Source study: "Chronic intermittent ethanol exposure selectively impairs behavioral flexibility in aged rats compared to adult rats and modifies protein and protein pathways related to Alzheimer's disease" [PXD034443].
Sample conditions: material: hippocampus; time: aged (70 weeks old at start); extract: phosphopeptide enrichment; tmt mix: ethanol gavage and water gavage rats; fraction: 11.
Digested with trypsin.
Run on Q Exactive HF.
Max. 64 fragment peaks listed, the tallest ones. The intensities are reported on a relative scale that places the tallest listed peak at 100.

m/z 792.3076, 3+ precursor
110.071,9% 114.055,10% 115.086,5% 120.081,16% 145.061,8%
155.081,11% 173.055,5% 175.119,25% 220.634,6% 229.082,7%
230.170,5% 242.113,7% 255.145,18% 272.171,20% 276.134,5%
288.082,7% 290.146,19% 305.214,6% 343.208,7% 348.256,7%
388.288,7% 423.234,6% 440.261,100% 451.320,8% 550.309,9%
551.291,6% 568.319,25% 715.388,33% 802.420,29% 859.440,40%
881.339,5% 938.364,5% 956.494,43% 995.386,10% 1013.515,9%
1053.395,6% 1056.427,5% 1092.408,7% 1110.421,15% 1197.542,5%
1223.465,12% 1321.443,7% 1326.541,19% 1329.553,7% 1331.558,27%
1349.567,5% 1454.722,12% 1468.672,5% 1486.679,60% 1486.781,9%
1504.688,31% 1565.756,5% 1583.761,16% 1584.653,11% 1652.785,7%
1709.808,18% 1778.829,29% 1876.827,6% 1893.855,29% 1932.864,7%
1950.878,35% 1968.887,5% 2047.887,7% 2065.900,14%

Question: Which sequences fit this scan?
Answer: [Acetyl]-ADGDS[Phospho]GS[Phospho]ERGGGGGGPGSFQPAPR
ID confidence: 99%
Competing matches: none

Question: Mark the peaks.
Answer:
mz,ion
114.055,b1
120.081,imm(F)
145.061,GS internal
155.081,GP internal
173.055,DG internal
175.119,y1
220.634,y4^2
229.082,b2
242.113,PGS internal
255.145,y2-17
272.171,y2
276.134,FQ internal
288.082,DGD internal
343.208,y3
423.234,y4-17
440.261,y4
551.291,y5-17
568.319,y5
715.388,y6
802.420,y7
859.440,y8
956.494,y9
1013.515,y10
1321.443,b15-98
1454.722,y16
1565.756,y17-18
1583.761,y17
1652.785,y18-98
1709.808,y19-98

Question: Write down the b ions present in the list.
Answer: b1 and b2.